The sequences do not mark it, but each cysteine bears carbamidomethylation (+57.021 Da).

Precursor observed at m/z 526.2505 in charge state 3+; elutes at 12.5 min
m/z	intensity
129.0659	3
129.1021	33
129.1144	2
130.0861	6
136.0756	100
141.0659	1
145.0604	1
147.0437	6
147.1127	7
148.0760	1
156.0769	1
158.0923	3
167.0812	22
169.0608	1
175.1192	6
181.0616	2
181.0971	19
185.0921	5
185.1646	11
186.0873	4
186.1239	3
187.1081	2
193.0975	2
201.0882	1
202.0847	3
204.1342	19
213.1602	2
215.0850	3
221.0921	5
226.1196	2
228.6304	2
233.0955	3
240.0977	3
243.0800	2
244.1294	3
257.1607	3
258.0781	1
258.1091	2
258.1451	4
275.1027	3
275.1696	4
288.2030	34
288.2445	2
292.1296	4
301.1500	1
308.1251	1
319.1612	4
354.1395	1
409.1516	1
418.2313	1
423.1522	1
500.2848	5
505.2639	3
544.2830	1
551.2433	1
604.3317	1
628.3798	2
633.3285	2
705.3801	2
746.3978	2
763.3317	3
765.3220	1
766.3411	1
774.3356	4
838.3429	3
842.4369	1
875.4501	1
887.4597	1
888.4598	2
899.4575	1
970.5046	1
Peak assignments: y(1) = 147.11 | y(2) = 204.13 | y(3) = 319.16 | y(4) = 418.23 | y(5) = 505.26 | y(6) = 604.33 | y(7) = 705.38 | y(8) = 842.44 | y(9) = 899.46 | y(10) = 970.50 | b(2) = 292.13 | y(1)-H2O = 129.10 | y(1)-NH3 = 130.09 | y(2)-H2O = 186.12 | y(2)-NH3 = 187.11 | y(3)-H2O = 301.15 | y(5)-H2O++ = 244.13 | b(2)-NH3 = 275.10 | int AG = 129.07 | int GS = 145.06 | int QG-CO = 158.09 | int QG = 186.09 | int SN = 202.08 | imm Y = 136.08
Best hit: YQGGSNAGHTVSVDGK
Probability correct: 99%
Close rivals: none found
Modified residues: none
Elemental formula: C65H101N21O25
Theoretical neutral mass: 1575.7277 Da
Precursor error: +1.2 ppm
Share of listed intensity explained: 52%
Backbone bonds with an ion: 11 of 15
Measured neutral mass: 1575.730 Da

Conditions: Digest: trypsin. Instrument: Q Exactive HF (fragmentation by HCD).